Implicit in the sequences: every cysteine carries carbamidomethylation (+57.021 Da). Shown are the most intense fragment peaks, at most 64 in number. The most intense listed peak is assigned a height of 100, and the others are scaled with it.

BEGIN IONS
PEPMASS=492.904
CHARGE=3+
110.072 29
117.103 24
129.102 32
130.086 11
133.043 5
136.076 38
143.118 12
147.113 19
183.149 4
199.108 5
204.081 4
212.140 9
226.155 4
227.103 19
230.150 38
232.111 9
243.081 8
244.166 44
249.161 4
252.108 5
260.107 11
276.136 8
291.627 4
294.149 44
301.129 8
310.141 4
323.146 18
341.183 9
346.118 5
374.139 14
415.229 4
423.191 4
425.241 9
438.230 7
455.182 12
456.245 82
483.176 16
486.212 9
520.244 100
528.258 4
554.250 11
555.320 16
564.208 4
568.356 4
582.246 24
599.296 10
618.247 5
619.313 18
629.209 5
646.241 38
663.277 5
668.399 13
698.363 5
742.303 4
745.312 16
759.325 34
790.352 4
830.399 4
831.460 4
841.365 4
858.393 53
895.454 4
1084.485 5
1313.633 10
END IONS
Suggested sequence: VCANHYIVPEM[+15.9949]K (confidence 99%)
Formula: C64H101N17O19S2
Intensity explained: 66%
Bond coverage: 8 of 11
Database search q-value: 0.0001
Precursor neutral mass: 1475.690 Da
Peak annotations: 147.11 [y1], 294.15 [y2], 423.19 [y3], 520.24 [y4], 619.31 [y5], 895.45 [y7], 260.11 [b2], 582.25 [b5], 291.63 [b5²⁺], 745.31 [b6], 858.39 [b7], 129.10 [y1-H2O], 130.09 [y1-NH3], 230.15 [y2-CH4SO], 276.14 [y2-H2O], 456.25 [y4-CH4SO], 668.40 [y6-CH4SO], 831.46 [y7-CH4SO], 1313.63 [y11-CH4SO], 841.37 [b7-NH3], 232.11 [a2], 554.25 [a5], 830.40 [a7], 323.15 [int ANH], 346.12 [int CAN], 374.14 [int PEM[+15.9949]], 483.18 [int CANH], 486.21 [int ANHY], 528.26 [int NHYI], 110.07 [imm H], 133.04 [imm C(cam)], 136.08 [imm Y]

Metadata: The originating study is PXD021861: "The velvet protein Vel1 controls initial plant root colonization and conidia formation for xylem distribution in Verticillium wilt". Sample origin: Verticillium dahliae JR2. Recorded for this sample: strain: JR2; material: mycelium; medium: potato dextrose medium; time: 72 h growth; extract: GFP-Trap affinity pull-down. Peptides were generated by digestion with trypsin. Acquired on Q Exactive HF. Where isotope peaks gave a fragment's charge, it was converted to its singly charged m/z.